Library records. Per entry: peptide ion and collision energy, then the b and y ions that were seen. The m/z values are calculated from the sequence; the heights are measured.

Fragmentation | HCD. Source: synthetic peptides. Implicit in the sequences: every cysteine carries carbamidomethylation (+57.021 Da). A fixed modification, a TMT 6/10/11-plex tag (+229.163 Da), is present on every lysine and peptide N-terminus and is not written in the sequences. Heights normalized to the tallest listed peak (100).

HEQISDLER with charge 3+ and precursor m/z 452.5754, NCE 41
175.119	56	y1
184.118	20	b1++
248.639	16	b2++
304.162	13	y2
312.669	23	b3++
367.229	100	b1
417.246	58	y3
496.272	64	b2
532.273	17	y4
619.305	55	y5
624.330	25	b3
732.389	12	y6
939.473	1	b6

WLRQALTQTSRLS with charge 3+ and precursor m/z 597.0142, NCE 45
106.050	19	y1
219.134	19	y2
343.221	39	b3++
375.235	24	y3
407.250	22	b4++
416.250	100	b1
442.769	37	b5++
462.267	31	y4
499.311	32	b6++
529.334	83	b2
549.835	27	b7++
563.315	42	y5
613.864	37	b8++
664.388	19	b9++
685.435	35	b3
687.397	24	y12++
691.373	43	y6
707.904	27	b10++
792.421	68	y7
905.505	23	y8
976.542	35	y9

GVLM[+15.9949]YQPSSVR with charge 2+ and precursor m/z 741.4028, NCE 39
175.119	96	y1
274.187	14	y2
287.192	68	b1
361.219	15	y3
386.260	100	b2
499.344	72	b3
545.304	45	y5
646.380	30	b4
673.363	16	y6
809.443	11	b5
836.426	40	y7
937.501	13	b6

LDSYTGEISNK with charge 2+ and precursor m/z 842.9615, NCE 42
343.254	30	b1
376.276	35	y1
458.281	100	b2
490.319	21	y2
545.313	38	b3
577.351	38	y3
690.435	16	y4
708.377	20	b4
809.424	12	b5
819.477	5	y5
866.446	15	b6
876.499	13	y6
977.547	13	y7
995.488	35	b7
1108.572	7	b8
1140.610	4	y8
1195.604	3	b9
1227.642	7	y9
1342.669	3	y10

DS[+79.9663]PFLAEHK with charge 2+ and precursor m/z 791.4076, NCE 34
345.197	70	b1
357.211	4	y4++
376.276	86	y1
512.195	34	b2
513.335	86	y2
642.377	27	y3
713.414	39	y4
826.498	21	y5
869.401	10	b5
1070.620	100	y7

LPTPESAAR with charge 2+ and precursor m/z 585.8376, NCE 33
175.119	21	y1
246.156	1	y2
315.664	2	y6++
317.193	1	y3
343.254	100	b1
404.225	21	y4
414.714	2	y8++
440.307	1	b2
541.355	13	b3
630.321	9	y6
731.368	2	y7
767.450	9	b5
828.421	93	y8
854.482	3	b6
925.519	4	b7
996.556	6	b8

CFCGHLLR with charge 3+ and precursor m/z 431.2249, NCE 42
175.119	65	y1
269.677	10	y4++
288.203	26	y2
298.187	2	y5++
378.203	1	y6++
390.201	100	b1
401.287	47	y3
537.269	20	b2
538.346	9	y4
595.367	18	y5
697.300	16	b3
754.321	15	b4
755.398	5	y6
902.466	4	y7

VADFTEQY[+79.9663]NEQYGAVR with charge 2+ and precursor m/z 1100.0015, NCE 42
175.119	66	y1
274.187	7	y2
329.239	61	b1
345.224	7	y3
400.276	26	b2
402.246	18	y4
515.303	100	b3
565.309	15	y5
662.371	20	b4
693.368	16	y6
763.419	13	b5
822.410	5	y7
892.461	14	b6
936.453	4	y8
1020.520	9	b7
1377.593	2	b9
1537.632	2	y12